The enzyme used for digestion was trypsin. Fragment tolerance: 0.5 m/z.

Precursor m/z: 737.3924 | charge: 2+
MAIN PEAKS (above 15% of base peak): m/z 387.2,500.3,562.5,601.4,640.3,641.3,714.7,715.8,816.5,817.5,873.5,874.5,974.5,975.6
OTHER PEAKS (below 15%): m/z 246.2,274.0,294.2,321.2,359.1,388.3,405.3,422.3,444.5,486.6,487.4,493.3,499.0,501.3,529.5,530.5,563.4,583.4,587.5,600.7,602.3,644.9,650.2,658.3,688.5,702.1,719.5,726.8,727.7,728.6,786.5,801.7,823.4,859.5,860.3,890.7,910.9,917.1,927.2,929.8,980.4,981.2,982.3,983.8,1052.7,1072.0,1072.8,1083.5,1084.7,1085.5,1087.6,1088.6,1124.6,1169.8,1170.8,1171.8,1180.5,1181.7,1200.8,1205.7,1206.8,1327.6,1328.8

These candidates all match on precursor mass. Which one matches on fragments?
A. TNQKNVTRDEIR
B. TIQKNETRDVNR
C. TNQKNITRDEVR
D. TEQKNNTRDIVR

Choose D, TEQKNNTRDIVR.

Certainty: very strong, 99%
Annotated peaks:
b3: 359.1
y3: 387.2
y3 isotope: 388.3
b4: 487.4
b5-H2O: 583.4
b5: 601.4
b5 isotope: 602.3
y5: 658.3
parent-H2O^2: 728.6
b7: 816.5
b7 isotope: 817.5
y7: 873.5
y7 isotope: 874.5
b9: 1087.6
b9 isotope: 1088.6
b10: 1200.8